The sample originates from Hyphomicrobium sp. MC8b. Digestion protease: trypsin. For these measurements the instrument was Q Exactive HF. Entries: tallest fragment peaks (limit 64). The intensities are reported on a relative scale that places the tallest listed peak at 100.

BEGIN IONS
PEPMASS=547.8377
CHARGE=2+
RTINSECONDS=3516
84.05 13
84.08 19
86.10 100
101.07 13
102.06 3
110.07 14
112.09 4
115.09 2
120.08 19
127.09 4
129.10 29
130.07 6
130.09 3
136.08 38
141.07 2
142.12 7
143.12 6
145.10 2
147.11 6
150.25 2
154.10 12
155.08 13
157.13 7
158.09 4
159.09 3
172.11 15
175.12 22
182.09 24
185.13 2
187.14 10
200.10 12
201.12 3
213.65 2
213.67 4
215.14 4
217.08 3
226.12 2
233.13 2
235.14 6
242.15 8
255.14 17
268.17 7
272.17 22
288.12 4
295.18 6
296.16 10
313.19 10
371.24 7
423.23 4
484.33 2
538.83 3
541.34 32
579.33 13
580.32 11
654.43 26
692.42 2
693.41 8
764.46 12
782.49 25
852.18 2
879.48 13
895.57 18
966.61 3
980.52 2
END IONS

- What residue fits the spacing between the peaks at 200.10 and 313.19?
  The difference is 113.09, which corresponds to leucine or isoleucine (L/I), residue mass 113.08.

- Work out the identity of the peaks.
  y(1) +R at 175.12, y(2) +P at 272.17, y(3) +V at 371.24, y(4) +L at 484.33, y(5) +G at 541.34, y(6) +L at 654.43, y(7) +Q at 782.49, y(8) +I at 895.57, y(9) +A at 966.61, b(2) +QA at 200.10, b(3) +I at 313.19, y(1)-NH3 at 158.09, y(2)-NH3 at 255.14, b(2)-H2O at 182.09, b(3)-H2O at 295.18, b(3)-NH3 at 296.16, b(4)-H2O at 423.23, a(1) at 101.07, a(2) at 172.11, prec-H2O++ at 538.83, int(AI-CO) at 157.13, int(AI) at 185.13, int(IQ) at 242.15, immonium Q-NH3 at 84.05, immonium L/I at 86.10, immonium R-NH3 at 112.09

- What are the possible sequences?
  QAIQLGLVPR
Chance of being right: 0.99
Next best: none close